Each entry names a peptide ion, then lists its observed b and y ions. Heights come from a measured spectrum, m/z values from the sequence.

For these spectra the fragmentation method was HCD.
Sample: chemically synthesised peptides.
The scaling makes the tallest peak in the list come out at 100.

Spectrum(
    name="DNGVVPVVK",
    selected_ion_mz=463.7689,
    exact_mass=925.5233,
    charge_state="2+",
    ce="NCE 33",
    data=[
    (147.113, 16.5, "y1"),
    (221.655, 1.1, "y4^2+"),
    (230.077, 26.8, "b2"),
    (246.181, 33.8, "y2"),
    (271.189, 1.2, "y5^2+"),
    (287.099, 21.6, "b3"),
    (345.250, 5.1, "y3"),
    (386.167, 2.6, "b4"),
    (442.302, 100.0, "y4"),
    (485.235, 0.3, "b5"),
    (541.371, 66.9, "y5"),
    (640.439, 6.2, "y6"),
    (681.357, 0.5, "b7"),
    (697.461, 27.7, "y7")
]
)

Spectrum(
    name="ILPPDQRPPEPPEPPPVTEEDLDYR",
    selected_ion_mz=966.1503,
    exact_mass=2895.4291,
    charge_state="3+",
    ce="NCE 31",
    data=[
    (175.119, 26.9, "y1"),
    (227.175, 32.9, "b2"),
    (324.228, 1.3, "b3"),
    (338.182, 100.0, "y2"),
    (421.281, 0.9, "b4"),
    (453.209, 0.7, "y3"),
    (459.264, 0.8, "b8^2+"),
    (470.206, 1.9, "y7^2+"),
    (536.308, 0.5, "b5"),
    (566.293, 28.3, "y4"),
    (572.311, 0.3, "b10^2+"),
    (618.791, 3.4, "y10^2+"),
    (667.317, 39.0, "y11^2+"),
    (669.364, 1.2, "b12^2+"),
    (681.320, 3.0, "y5"),
    (715.844, 98.9, "y12^2+"),
    (782.412, 0.4, "b14^2+"),
    (820.468, 0.8, "b7"),
    (877.418, 35.1, "y15^2+"),
    (939.405, 13.2, "y7"),
    (1040.453, 5.1, "y8"),
    (1108.565, 2.2, "b20^2+"),
    (1139.521, 5.1, "y9"),
    (1143.616, 5.0, "b10"),
    (1181.072, 14.2, "y20^2+"),
    (1236.574, 20.5, "y10"),
    (1238.585, 9.7, "y21^2+"),
    (1287.111, 16.1, "y22^2+"),
    (1333.627, 20.4, "y11"),
    (1335.638, 26.8, "y23^2+"),
    (1430.680, 15.6, "y12"),
    (1466.764, 7.4, "b13"),
    (1656.775, 2.9, "y14")
]
)

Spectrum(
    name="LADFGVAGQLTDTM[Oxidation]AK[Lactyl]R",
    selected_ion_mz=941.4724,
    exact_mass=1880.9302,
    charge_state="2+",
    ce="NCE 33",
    data=[
    (175.119, 31.8, "y1"),
    (185.128, 24.8, "b2"),
    (300.155, 83.2, "b3"),
    (375.235, 11.3, "y2"),
    (446.272, 12.8, "y3"),
    (504.245, 29.6, "b5"),
    (593.308, 4.1, "y4"),
    (603.314, 17.5, "b6"),
    (674.351, 7.5, "b7"),
    (694.355, 35.2, "y5"),
    (809.382, 21.0, "y6"),
    (910.430, 44.3, "y7"),
    (1023.514, 42.4, "y8"),
    (1151.573, 15.1, "y9"),
    (1208.594, 86.7, "y10"),
    (1279.631, 100.0, "y11"),
    (1378.699, 17.3, "y12"),
    (1435.721, 20.1, "y13"),
    (1582.789, 4.2, "y14")
]
)

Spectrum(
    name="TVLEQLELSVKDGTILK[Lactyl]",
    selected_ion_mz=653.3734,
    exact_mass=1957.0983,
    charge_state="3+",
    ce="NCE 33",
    data=[
    (110.071, 1.0, "y1^2+"),
    (201.123, 12.2, "b2"),
    (219.134, 6.5, "y1"),
    (314.207, 24.6, "b3"),
    (332.218, 1.5, "y2"),
    (443.250, 13.3, "b4"),
    (571.309, 8.6, "b5"),
    (684.393, 4.7, "b6"),
    (718.398, 100.0, "y6"),
    (813.435, 2.7, "b7"),
    (1013.551, 2.5, "b9")
]
)

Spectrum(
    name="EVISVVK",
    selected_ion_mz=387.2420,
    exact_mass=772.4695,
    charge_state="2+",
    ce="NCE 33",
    data=[
    (147.113, 71.7, "y1"),
    (229.118, 11.9, "b2"),
    (246.181, 57.6, "y2"),
    (342.202, 14.6, "b3"),
    (345.250, 29.0, "y3"),
    (429.234, 33.5, "b4"),
    (545.366, 100.0, "y5")
]
)

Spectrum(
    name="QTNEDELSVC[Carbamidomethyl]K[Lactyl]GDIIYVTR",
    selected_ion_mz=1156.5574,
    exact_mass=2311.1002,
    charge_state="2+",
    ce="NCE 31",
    data=[
    (175.119, 100.0, "y1"),
    (230.114, 20.1, "b2"),
    (276.167, 17.1, "y2"),
    (344.156, 4.2, "b3"),
    (375.235, 25.0, "y3"),
    (538.298, 36.1, "y4"),
    (588.226, 4.8, "b5"),
    (648.834, 1.8, "y10^2+"),
    (651.382, 10.7, "y5"),
    (688.804, 6.6, "b11^2+"),
    (717.269, 4.0, "b6"),
    (764.466, 9.3, "y6"),
    (830.353, 2.1, "b7"),
    (879.493, 2.5, "y7"),
    (936.515, 20.5, "y8"),
    (969.443, 2.3, "b16^2+"),
    (1016.453, 8.6, "b9"),
    (1069.502, 4.0, "b18^2+"),
    (1136.631, 10.7, "y9"),
    (1724.889, 1.2, "y14"),
    (1839.916, 2.0, "y15"),
    (2036.948, 1.3, "b17")
]
)

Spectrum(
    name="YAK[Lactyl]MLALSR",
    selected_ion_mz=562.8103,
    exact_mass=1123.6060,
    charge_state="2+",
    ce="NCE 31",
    data=[
    (175.119, 94.5, "y1"),
    (235.108, 21.3, "b2"),
    (262.151, 15.8, "y2"),
    (375.235, 8.7, "y3"),
    (435.224, 49.8, "b3"),
    (445.760, 15.8, "y7^2+"),
    (446.272, 42.4, "y4"),
    (481.279, 2.5, "y8^2+"),
    (559.356, 65.0, "y5"),
    (566.264, 7.7, "b4"),
    (690.397, 100.0, "y6"),
    (750.385, 3.6, "b6"),
    (890.513, 51.4, "y7"),
    (961.550, 24.2, "y8")
]
)

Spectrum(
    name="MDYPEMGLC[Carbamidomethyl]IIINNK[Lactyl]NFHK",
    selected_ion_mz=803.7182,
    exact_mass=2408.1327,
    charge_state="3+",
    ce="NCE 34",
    data=[
    (147.113, 20.8, "y1"),
    (247.075, 100.0, "b2"),
    (284.172, 19.6, "y2"),
    (410.138, 20.4, "b3"),
    (431.240, 8.0, "y3"),
    (545.283, 18.3, "y4"),
    (745.399, 11.5, "y5"),
    (859.442, 23.4, "y6"),
    (973.485, 74.7, "y7"),
    (1082.040, 4.8, "y17^2+"),
    (1086.569, 79.0, "y8"),
    (1199.653, 51.4, "y9"),
    (1312.737, 15.1, "y10"),
    (1642.873, 7.4, "y13")
]
)

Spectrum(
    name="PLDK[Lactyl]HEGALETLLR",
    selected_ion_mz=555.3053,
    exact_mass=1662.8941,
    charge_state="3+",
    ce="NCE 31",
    data=[
    (175.119, 47.0, "y1"),
    (201.147, 1.3, "y3^2+"),
    (211.144, 33.8, "b2"),
    (251.671, 0.6, "y4^2+"),
    (288.203, 25.9, "y2"),
    (326.171, 31.7, "b3"),
    (332.177, 46.8, "b5^2+"),
    (372.734, 5.1, "y6^2+"),
    (396.698, 41.2, "b6^2+"),
    (401.287, 18.2, "y3"),
    (425.209, 72.8, "b7^2+"),
    (460.727, 79.9, "b8^2+"),
    (502.335, 87.9, "y4"),
    (517.269, 16.5, "b9^2+"),
    (526.287, 11.4, "b4"),
    (569.814, 31.3, "y10^2+"),
    (581.791, 11.7, "b10^2+"),
    (631.377, 100.0, "y5"),
    (632.314, 5.1, "b11^2+"),
    (663.346, 27.0, "b5"),
    (669.872, 35.6, "y11^2+"),
    (688.856, 3.5, "b12^2+"),
    (727.386, 54.4, "y12^2+"),
    (744.461, 62.2, "y6"),
    (745.398, 4.8, "b13^2+"),
    (783.928, 73.8, "y13^2+"),
    (792.389, 9.2, "b6"),
    (815.499, 25.0, "y7"),
    (872.520, 78.9, "y8"),
    (920.447, 27.2, "b8"),
    (1001.563, 43.7, "y9"),
    (1033.531, 4.4, "b9"),
    (1138.621, 10.5, "y10"),
    (1162.574, 0.9, "b10"),
    (1263.622, 0.7, "b11")
]
)

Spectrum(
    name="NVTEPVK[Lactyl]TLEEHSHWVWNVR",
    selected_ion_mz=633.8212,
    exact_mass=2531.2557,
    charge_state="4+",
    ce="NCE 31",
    data=[
    (175.119, 57.1, "y1"),
    (214.119, 65.8, "b2"),
    (274.187, 3.1, "y2"),
    (315.166, 7.0, "b3"),
    (388.230, 13.2, "y3"),
    (430.232, 6.4, "y6^2+"),
    (471.251, 1.6, "b8^2+"),
    (493.569, 3.8, "y11^3+"),
    (498.762, 5.2, "y7^2+"),
    (541.262, 1.6, "b5"),
    (542.278, 8.9, "y8^2+"),
    (574.310, 46.5, "y4"),
    (592.314, 39.6, "b10^2+"),
    (610.807, 12.1, "y9^2+"),
    (631.652, 3.6, "y14^3+"),
    (640.330, 4.7, "b6"),
    (664.674, 2.3, "y15^3+"),
    (673.378, 20.2, "y5"),
    (675.329, 28.8, "y10^2+"),
    (697.025, 100.0, "y16^3+"),
    (725.365, 0.3, "b12^2+"),
    (739.850, 2.6, "y11^2+"),
    (796.392, 25.2, "y12^2+"),
    (846.916, 40.9, "y13^2+"),
    (859.457, 33.7, "y6"),
    (946.974, 56.5, "y14^2+"),
    (996.508, 29.3, "y15^2+"),
    (996.516, 29.3, "y7"),
    (1045.034, 33.5, "y16^2+"),
    (1083.548, 4.3, "y8"),
    (1220.607, 3.1, "y9"),
    (1349.650, 3.9, "y10")
]
)

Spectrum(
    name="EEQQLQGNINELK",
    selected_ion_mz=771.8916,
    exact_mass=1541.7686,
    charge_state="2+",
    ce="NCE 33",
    data=[
    (147.113, 23.6, "y1"),
    (259.092, 13.5, "b2"),
    (260.197, 25.6, "y2"),
    (387.151, 13.4, "b3"),
    (389.239, 8.8, "y3"),
    (503.282, 31.2, "y4"),
    (515.210, 12.8, "b4"),
    (616.366, 13.6, "y5"),
    (628.294, 6.5, "b5"),
    (730.409, 10.4, "y6"),
    (787.431, 100.0, "y7"),
    (915.489, 50.3, "y8"),
    (1028.573, 58.5, "y9"),
    (1156.632, 16.3, "y10")
]
)

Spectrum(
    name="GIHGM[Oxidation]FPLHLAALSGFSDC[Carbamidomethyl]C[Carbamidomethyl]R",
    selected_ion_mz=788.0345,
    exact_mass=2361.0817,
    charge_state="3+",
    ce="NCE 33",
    data=[
    (171.113, 5.0, "b2"),
    (175.119, 22.4, "y1"),
    (308.172, 23.6, "b3"),
    (365.193, 5.9, "b4"),
    (435.221, 6.7, "b8^2+"),
    (503.750, 100.0, "b9^2+"),
    (512.229, 6.1, "b5"),
    (560.292, 41.8, "b10^2+"),
    (595.811, 50.0, "b11^2+"),
    (631.329, 37.5, "b12^2+"),
    (659.297, 13.4, "b6"),
    (756.350, 8.6, "b7"),
    (869.434, 67.7, "b8"),
    (1006.493, 10.7, "b9")
]
)